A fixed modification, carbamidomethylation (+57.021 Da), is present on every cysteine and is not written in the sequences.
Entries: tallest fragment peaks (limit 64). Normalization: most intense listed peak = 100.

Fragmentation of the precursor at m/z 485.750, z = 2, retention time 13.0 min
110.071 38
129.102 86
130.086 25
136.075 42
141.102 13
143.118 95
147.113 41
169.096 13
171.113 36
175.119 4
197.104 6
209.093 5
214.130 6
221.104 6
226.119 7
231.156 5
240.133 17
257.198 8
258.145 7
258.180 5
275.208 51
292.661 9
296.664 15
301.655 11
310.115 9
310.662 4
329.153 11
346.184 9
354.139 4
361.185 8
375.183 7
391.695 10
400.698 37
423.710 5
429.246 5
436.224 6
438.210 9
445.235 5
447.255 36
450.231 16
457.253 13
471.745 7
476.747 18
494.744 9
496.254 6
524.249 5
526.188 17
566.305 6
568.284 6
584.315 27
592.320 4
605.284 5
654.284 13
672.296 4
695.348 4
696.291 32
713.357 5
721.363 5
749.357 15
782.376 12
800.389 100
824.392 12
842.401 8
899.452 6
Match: AVSEHGDKK, 0.99
PTMs: none | Molecular formula: C40H67N13O15 | Calculated monoisotopic mass: 969.4880 Da | Matched intensity: 72% | Observed mass: 969.485 Da | Specificity: one end was not made by the enzyme
Fragment annotation: Imm-H (110.071) | y(1)-H2O (129.102) | y(1)-NH3 (130.086) | a(2) (143.118) | y(1) (147.113) | b(2) (171.113) | b(3)-H2O (240.133) | y(2)-H2O (257.198) | b(3) (258.145) | y(2)-NH3 (258.180) | y(2) (275.208) | y(5)^2+ (292.661) | int(HGD) (310.115) | int(SEH) (354.139) | y(7)-H2O^2+ (391.695) | y(7)^2+ (400.698) | y(4)-H2O (429.246) | int(HGDK) (438.210) | y(4) (447.255) | y(8)^2+ (450.231) | precursor-H2O^2+ (476.747) | a(5) (496.254) | b(5) (524.249) | y(5)-H2O (566.305) | y(5) (584.315) | y(6)-H2O (695.348) | b(7) (696.291) | y(6) (713.357) | y(7)-H2O (782.376) | y(7) (800.389) | b(8) (824.392) | y(8) (899.452)

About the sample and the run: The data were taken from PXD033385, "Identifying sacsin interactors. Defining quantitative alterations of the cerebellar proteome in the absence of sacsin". Species listed for the study: Homo sapiens and Mus musculus. Digestion enzyme: trypsin. Fragmentation mode: HCD.